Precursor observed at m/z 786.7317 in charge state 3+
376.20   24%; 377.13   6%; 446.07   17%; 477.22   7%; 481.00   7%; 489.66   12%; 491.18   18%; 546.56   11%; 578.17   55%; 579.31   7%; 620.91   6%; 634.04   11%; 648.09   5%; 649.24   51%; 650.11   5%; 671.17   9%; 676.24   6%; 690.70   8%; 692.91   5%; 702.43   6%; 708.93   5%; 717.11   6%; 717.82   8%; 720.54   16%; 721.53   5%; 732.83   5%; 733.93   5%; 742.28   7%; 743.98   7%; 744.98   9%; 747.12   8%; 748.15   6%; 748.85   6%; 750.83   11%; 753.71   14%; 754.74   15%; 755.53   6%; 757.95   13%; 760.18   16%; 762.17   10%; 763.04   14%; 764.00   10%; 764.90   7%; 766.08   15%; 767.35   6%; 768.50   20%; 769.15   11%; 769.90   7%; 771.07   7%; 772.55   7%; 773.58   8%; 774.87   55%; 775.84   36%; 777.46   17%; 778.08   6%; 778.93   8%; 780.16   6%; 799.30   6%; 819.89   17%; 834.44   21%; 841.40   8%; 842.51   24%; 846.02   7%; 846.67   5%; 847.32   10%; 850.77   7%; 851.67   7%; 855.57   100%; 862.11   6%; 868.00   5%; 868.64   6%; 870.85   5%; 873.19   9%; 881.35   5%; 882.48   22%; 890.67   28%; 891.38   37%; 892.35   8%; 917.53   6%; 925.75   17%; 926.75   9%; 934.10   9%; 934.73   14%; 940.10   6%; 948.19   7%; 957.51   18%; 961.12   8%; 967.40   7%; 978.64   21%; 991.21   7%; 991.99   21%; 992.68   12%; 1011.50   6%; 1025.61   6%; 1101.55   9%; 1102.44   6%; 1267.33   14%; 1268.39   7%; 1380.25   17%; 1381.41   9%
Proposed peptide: ITAEEAISHEWISGNAASDK(+229.16)
Est. probability: 99%
Alternatives: none close
Molecular formula: C99[13C]4H161N26[15N]O36 | Monoisotopic mass: 2357.1702 Da | Error: +1.3 ppm | Bonds covered: 10 of 19 | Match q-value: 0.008
Peak assignments: 376.20 = y1, 491.18 = y2, 578.17 = y3, 649.24 = y4, 720.54 = y5, 834.44 = y6, 891.38 = y7, 978.64 = y8, 489.66 = y8++, 772.55 = y12++, 1267.33 = b11, 690.70 = b12++, 763.04 = b14++, 819.89 = b15++, 855.57 = b16++, 934.73 = b18++, 991.99 = b19++, 377.13 = y1 isotope, 579.31 = y3 isotope, 650.11 = y4 isotope, 721.53 = y5 isotope, 892.35 = y7 isotope, 1268.39 = b11 isotope

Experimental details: Species in the dataset: Homo sapiens and Mus musculus. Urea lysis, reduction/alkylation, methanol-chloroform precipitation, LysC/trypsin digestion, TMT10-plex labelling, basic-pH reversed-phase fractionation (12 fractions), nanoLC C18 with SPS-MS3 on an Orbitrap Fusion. Sample details: material: hippocampus; tmt channels: Ubqln2 knockout and wild type littermates mixed; method: TMT10-plex SPS-MS3, Orbitrap Fusion; fraction: 9. Proteins were digested with trypsin. Fragmentation technique: CID. Low-resolution MS/MS; allow 0.5 m/z on fragment masses.